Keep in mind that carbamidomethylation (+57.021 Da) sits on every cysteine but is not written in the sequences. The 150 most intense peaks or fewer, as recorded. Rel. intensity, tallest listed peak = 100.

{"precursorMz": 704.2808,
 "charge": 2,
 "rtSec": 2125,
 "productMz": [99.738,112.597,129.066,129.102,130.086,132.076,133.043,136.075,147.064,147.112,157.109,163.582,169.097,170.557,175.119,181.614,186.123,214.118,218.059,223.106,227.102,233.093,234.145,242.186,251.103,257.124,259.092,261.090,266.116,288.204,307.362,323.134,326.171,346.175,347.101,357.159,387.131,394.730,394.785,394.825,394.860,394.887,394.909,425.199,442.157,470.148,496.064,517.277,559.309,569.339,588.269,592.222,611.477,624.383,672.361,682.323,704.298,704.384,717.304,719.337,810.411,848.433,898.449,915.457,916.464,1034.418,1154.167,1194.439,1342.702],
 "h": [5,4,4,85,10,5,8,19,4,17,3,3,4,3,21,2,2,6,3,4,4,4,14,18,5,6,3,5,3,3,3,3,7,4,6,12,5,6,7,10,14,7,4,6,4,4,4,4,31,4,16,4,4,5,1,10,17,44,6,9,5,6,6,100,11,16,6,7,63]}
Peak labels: y1+ = 147.112, y3+ = 425.199, y4+ = 588.269, y5+ = 717.304, y8+ = 1034.418, y9+ = 1194.439, b2+ = 214.118, y1-H2O+ = 129.102, y1-NH3+ = 130.086, a2+ = 186.123, imm. C(cam) = 133.043, imm. Y = 136.075
Top hit: VNCGEMEYYDK (99%)
PTMs: only the fixed ones | Molecular formula: C59H86N14O22S2 | Theoretical neutral mass: 1406.5483 Da | Matched intensity: 26% | Backbone bonds with an ion: 6 of 10 | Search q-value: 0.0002 | Source protein: Eukaryotic translation initiation factor 3 subunit D (A0A5K4F2J9) | Residues: 235-245 | Residues the ladder does not order: V1-N2, G4-M6, Y9-D10
Likely also present: YSLKPVCPEVSK, 2+, precursor 703.87. Ions: y2+ = 234.145, b2+ = 251.103, y5+ = 559.309, y6+ = 719.337, b7+ = 848.433, y8+ = 915.457

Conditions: Species: Schistosoma mansoni. Sample conditions: material: esophageal fragment of adult worm; time: adult, 45 days after mouse infection. Digestion protease: trypsin. The data come from Q Exactive HF.